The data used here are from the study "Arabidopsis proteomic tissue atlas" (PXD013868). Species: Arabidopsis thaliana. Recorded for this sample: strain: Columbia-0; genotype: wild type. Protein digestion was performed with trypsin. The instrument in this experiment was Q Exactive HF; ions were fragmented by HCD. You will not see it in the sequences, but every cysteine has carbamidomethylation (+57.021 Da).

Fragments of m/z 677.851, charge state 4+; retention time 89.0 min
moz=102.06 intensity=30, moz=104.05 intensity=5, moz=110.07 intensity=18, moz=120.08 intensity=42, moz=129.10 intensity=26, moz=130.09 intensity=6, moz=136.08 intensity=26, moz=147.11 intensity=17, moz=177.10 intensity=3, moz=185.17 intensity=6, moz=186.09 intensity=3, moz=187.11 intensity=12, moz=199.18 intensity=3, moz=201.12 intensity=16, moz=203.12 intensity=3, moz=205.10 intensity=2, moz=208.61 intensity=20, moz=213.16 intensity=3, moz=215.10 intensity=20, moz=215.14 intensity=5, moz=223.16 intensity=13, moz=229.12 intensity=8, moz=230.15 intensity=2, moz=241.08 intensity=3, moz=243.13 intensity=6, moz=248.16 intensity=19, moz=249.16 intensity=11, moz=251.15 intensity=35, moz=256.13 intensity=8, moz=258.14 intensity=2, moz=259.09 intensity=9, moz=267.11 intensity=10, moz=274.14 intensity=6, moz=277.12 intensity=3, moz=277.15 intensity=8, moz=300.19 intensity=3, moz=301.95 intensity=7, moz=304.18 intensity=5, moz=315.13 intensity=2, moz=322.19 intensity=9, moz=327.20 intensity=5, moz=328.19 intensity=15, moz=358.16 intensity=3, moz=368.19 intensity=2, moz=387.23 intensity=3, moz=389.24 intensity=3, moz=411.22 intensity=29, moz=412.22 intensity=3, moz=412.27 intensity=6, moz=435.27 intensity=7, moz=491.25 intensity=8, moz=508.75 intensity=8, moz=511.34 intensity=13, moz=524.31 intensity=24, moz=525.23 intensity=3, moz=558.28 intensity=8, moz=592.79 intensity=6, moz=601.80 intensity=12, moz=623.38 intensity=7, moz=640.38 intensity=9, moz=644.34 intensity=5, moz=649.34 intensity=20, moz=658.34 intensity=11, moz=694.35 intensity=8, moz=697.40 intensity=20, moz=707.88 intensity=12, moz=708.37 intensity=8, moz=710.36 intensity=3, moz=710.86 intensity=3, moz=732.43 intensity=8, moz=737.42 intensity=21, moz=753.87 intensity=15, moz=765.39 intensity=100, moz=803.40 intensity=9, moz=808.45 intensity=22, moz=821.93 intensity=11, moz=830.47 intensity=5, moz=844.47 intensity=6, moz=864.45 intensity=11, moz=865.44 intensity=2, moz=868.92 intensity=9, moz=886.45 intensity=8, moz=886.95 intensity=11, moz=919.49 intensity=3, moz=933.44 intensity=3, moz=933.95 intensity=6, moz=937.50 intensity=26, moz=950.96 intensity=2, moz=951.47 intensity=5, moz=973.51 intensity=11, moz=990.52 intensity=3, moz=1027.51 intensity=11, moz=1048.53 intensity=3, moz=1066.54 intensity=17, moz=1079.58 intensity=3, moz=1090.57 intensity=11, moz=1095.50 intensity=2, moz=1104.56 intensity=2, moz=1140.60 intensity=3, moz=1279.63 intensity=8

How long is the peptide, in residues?
25 amino acid residues.

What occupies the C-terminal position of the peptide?
Lysine, K.

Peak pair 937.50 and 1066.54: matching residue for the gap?
gap=129.04; residue=glutamate (E); residue mass=129.04

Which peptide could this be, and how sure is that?
1) HLAIGSDQGHVSLVDIEEANVLYTK | 99%

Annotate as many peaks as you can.
b15++ = 765.39; b2 = 251.15; imm. E = 102.06; y3 = 411.22; y1-H2O = 129.10; y8 = 937.50; imm. Y = 136.08; y4 = 524.31; y7 = 808.45; y6 = 737.42; b13-H2O++ = 649.34; internal-VD = 215.10; y2 = 248.16; imm. H = 110.07; y1 = 147.11; y9 = 1066.54; internal-SL = 201.12; internal-LVD = 328.19; a2 = 223.16; internal-VS = 187.11; b12++ = 601.80; b14++ = 707.88; b16++ = 821.93; internal-LY-CO = 249.16; b13++ = 658.34; b17++ isotope = 886.95; internal-EE = 259.09; b3 = 322.19; internal-LY = 277.15; b17++ = 886.45; b11++ = 558.28; b7 = 694.35; internal-DI = 229.12; b10++ = 508.75; b4 = 435.27; y5 = 623.38; internal-IE = 243.13; internal-LV-CO = 185.17; y1-NH3 = 130.09; b12-H2O++ = 592.79; b3-H2O = 304.18; internal-NVL = 327.20; internal-IE-CO = 215.14; y9-H2O = 1048.53; internal-EE-H2O = 241.08; internal-VSL = 300.19; y8-H2O = 919.49; internal-QG = 186.09; internal-LV = 213.16; internal-DIE = 358.16; internal-EAN = 315.13; internal-IGS = 258.14; y2-H2O = 230.15

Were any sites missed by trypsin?
Zero.

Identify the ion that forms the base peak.
The ion observed at m/z 765.39 is b15++. It represents the first 15 residues (HLAIGSDQGHVSLVD), charge 2+.

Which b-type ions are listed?
b2, b3, b4, b7, b10, b11, b12, b13, b14, b15, b16 and b17.